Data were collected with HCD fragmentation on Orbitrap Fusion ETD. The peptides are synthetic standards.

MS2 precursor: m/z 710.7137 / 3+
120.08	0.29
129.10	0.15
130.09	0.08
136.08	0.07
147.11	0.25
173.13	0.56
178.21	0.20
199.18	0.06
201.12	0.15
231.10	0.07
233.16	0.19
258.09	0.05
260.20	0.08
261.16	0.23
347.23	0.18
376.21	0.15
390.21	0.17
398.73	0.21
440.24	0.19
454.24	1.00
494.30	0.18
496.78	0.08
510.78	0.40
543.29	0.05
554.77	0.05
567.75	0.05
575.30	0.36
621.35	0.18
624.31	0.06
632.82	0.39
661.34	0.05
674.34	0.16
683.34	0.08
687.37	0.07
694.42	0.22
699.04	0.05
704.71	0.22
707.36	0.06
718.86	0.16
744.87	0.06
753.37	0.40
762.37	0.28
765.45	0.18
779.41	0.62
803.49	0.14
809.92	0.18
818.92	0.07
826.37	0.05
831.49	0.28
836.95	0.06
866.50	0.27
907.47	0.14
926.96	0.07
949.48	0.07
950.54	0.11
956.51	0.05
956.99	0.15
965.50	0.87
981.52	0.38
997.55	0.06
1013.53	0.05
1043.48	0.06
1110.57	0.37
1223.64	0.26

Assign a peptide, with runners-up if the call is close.
SLGERVHQLEDTASIFSLK
Est. probability: 0.99
Other candidates: none in contention

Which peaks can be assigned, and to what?
- imm F, 120.08
- y(1)-H2O, 129.10
- y(1)-NH3, 130.09
- y(1), 147.11
- a(2), 173.13
- b(2), 201.12
- internal IF-CO, 233.16
- y(2), 260.20
- internal IF, 261.16
- y(3), 347.23
- b(7)^2, 390.21
- b(8)^2, 454.24
- y(4), 494.30
- b(9)^2, 510.78
- b(5), 543.29
- b(10)^2, 575.30
- b(11)-NH3^2, 624.31
- b(11)^2, 632.82
- b(12)-H2O^2, 674.34
- b(12)^2, 683.34
- y(6), 694.42
- precursor-H2O^3, 704.71
- b(13)^2, 718.86
- b(14)-H2O^2, 753.37
- b(14)^2, 762.37
- y(7), 765.45
- b(7), 779.41
- b(15)-H2O^2, 809.92
- b(15)^2, 818.92
- y(8), 866.50
- b(8), 907.47
- b(17)-H2O^2, 926.96
- y(17)-H2O^2, 956.51
- y(17)-NH3^2, 956.99
- y(17)^2, 965.50
- y(9), 981.52
- y(18)-NH3^2, 1013.53
- y(10), 1110.57
- y(11), 1223.64